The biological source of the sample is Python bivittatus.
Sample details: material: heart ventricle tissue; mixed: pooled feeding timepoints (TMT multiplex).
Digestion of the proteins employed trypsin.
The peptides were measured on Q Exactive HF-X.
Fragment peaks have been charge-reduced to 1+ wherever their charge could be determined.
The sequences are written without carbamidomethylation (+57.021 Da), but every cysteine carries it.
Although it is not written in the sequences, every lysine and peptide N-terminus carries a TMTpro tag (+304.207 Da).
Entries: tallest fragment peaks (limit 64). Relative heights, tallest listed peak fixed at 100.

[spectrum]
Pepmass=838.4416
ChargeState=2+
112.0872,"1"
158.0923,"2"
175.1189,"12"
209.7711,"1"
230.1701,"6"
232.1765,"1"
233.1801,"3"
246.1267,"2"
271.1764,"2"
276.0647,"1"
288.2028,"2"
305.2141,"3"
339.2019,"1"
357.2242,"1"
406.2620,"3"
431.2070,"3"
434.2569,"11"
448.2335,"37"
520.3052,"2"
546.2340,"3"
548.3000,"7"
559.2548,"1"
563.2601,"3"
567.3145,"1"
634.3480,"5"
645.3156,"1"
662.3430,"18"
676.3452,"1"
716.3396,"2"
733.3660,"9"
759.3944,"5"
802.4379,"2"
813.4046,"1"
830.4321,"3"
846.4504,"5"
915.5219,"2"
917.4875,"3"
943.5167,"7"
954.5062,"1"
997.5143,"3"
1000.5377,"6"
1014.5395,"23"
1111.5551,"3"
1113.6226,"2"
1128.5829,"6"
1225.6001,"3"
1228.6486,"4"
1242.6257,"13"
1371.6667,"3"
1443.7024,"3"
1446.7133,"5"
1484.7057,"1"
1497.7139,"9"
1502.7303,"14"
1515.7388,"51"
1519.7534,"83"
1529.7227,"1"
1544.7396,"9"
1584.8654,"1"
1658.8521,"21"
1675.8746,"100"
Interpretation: ENNPALGIDCLR
Match confidence: 99%
Modified residues: only the fixed ones; Calculated mass: 1674.8684 Da; Precursor error: +0.2 ppm; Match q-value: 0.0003; Protein match: T-complex protein 1 subunit epsilon (CCT5, A0A9F2N5K7); Position in protein: 484-495; Order taken from the database: none
Interpreted peaks: 175.1189 -> y1, 288.2028 -> y2, 448.2335 -> y3, 563.2601 -> y4, 676.3452 -> y5, 733.3660 -> y6, 846.4504 -> y7, 917.4875 -> y8, 1014.5395 -> y9, 1128.5829 -> y10, 1242.6257 -> y11, 434.2569 -> b1, 548.3000 -> b2, 662.3430 -> b3, 759.3944 -> b4, 830.4321 -> b5, 943.5167 -> b6, 1000.5377 -> b7, 1113.6226 -> b8, 1228.6486 -> b9, 158.0923 -> y1-NH3, 271.1764 -> y2-NH3, 431.2070 -> y3-NH3, 546.2340 -> y4-NH3, 716.3396 -> y6-NH3, 997.5143 -> y9-NH3, 1111.5551 -> y10-NH3, 1225.6001 -> y11-NH3, 645.3156 -> b3-NH3, 813.4046 -> b5-NH3, 406.2620 -> a1, 520.3052 -> a2, 634.3480 -> a3, 802.4379 -> a5, 915.5219 -> a6, 1675.8746 -> p, 339.2019 -> int(PALG), 567.3145 -> int(PALGID), 112.0872 -> R-NH3 immonium, 305.2141 -> cleaved tag